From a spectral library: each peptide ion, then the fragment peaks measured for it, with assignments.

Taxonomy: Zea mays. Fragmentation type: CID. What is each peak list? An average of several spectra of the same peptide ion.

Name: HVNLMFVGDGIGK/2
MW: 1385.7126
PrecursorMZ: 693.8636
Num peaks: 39
204.13 11 y2
209.14 29 a2
237.13 35 b2
333.16 23 b3-H2O
351.17 25 b3
374.23 35 y4
436.26 15 a4
464.25 43 b4
489.26 15 y5
506.23 10 int NLMF
519.30 7
546.28 63 y6
567.30 11 a5
595.29 52 b5
645.35 39 y7
673.38 12
684.85 30 p-H2O++
685.34 33 p-NH3++
714.36 11 a6
742.36 47 b6
792.41 66 y8
801.44 21
803.38 31
841.43 38 b7
895.40 21
898.45 10 b8
914.52 22
921.48 14
923.45 56 y9
934.42 24
1013.48 24 b9
1036.54 27 y10
1042.57 14
1070.49 35 b10
1133.56 8 y11-NH3
1143.62 30
1150.58 100 y11
1183.57 17 b11
1249.65 22 y12
Assignment confidence: 99%

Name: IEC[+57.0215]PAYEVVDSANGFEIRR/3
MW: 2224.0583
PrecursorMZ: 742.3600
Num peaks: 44
215.14 25 a2
243.13 42 b2
258.09 6 int C[+57.0215]P
260.16 2
262.08 6
293.11 6 int YE
329.12 13 int C[+57.0215]PA
332.16 3 int PAY
359.12 3
361.26 3
375.16 10
389.22 4 y6++
392.18 3 int YEV
403.16 71 b3
405.16 4
444.30 5 y3
461.20 9 int PAYE
465.71 6
474.15 7
525.28 27 y9++
525.77 13 y9++ iso1
545.79 4
560.28 5 int PAYEV
587.23 8
608.30 21 y16+++
632.32 14 y11++
655.65 11
656.31 5
661.65 49 y17+++
681.86 20 y12++
704.66 4 y18+++
705.00 5 y18+++ iso1
746.38 28 y13++
774.36 7
827.91 17 y14++
854.92 3 y15-NH3++
863.43 11 y15++
863.93 23 y15++ iso1
875.45 3
904.40 10
911.96 100 y16++
991.97 35 y17++
1049.55 10 y9
1056.99 10
Assignment confidence: 99%

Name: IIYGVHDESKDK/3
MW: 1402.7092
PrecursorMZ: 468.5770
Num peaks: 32
263.13 3
356.65 6
382.13 5 int HDE
429.70 9 y7++
477.27 6
479.23 10 y8++
507.74 10 b9++
542.29 7
572.25 4
580.27 7 y10-H2O++
589.27 100 y10++
596.29 10
597.25 6
606.30 11 y5
636.81 5 y11-H2O++
645.81 44 y11++
673.29 3
701.28 13
712.27 5
721.33 30 y6
730.29 4
753.33 4
754.35 3
840.37 2 y7-H2O
858.38 23 y7
868.37 5
916.41 7
957.46 4 y8
1014.47 14 b9
1032.43 3
1033.43 5
1144.51 4
Assignment confidence: 99%

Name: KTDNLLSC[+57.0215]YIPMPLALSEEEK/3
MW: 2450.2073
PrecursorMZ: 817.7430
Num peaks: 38
320.12 5
412.21 8
466.72 7 b8++
502.75 14
508.26 39 y9++
534.25 27 y4
540.24 9
548.25 20 b9++
572.29 6 b5
573.29 8
582.77 5
590.80 18
604.79 36 b10++
621.26 12 y5
622.31 100 y11++
644.31 8 b11-H2O++
653.32 25 b11++
679.35 12
685.38 13 b6
687.31 2
734.35 11 y6
735.34 10 y6 iso1
772.41 9 b7
805.38 22 y7
806.39 10 y7 iso1
807.37 8
819.38 6
841.44 20
842.43 11
932.44 45 b8
1015.52 88 y9
1029.47 7
1068.52 6
1077.48 6 b9-H2O
1095.50 94 b9
1147.56 11
1208.58 67 b10
1243.60 93 y11
Assignment confidence: 99%

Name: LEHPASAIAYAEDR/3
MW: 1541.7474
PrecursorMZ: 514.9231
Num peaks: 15
380.18 17 b3
419.18 16 y3
490.22 78 y4
548.28 8 b5
617.30 12 b6-H2O
635.31 15 b6
653.28 100 y5
678.35 18
688.33 46 b7-H2O
707.35 31
724.32 90 y6
791.43 10 a8
819.42 37 b8
837.40 6 y7
890.46 28 b9
Assignment confidence: 99%